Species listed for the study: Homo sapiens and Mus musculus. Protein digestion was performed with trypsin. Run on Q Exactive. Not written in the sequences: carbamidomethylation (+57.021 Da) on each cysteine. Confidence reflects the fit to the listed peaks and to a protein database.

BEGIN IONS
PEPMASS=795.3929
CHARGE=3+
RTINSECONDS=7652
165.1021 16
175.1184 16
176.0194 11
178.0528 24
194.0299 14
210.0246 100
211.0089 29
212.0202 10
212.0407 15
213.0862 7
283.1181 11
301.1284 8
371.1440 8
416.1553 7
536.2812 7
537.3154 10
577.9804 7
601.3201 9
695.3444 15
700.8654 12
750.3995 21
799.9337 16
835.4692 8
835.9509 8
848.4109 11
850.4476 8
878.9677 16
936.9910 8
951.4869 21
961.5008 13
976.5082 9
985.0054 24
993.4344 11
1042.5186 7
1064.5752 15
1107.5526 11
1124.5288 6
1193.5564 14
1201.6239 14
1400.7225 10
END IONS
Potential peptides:
1. FH[Oxidation]DPDSAVVAQHLTNTVFVDR | favoured, 75%
Fragment annotation: 175.1184 [y1]; 213.0862 [internal DP]; 283.1181 [b2-H2O]; 301.1284 [b2]; 416.1553 [b3]; 536.2812 [y4]; 601.3201 [y10²⁺]; 695.3444 [y19³⁺]; 700.8654 [y12²⁺]; 750.3995 [y13²⁺]; 799.9337 [y14²⁺]; 878.9677 [y16²⁺]; 951.4869 [y8]; 985.0054 [y18²⁺]; 1042.5186 [y19²⁺]; 1064.5752 [y9]; 1201.6239 [y10]; 1400.7225 [y12]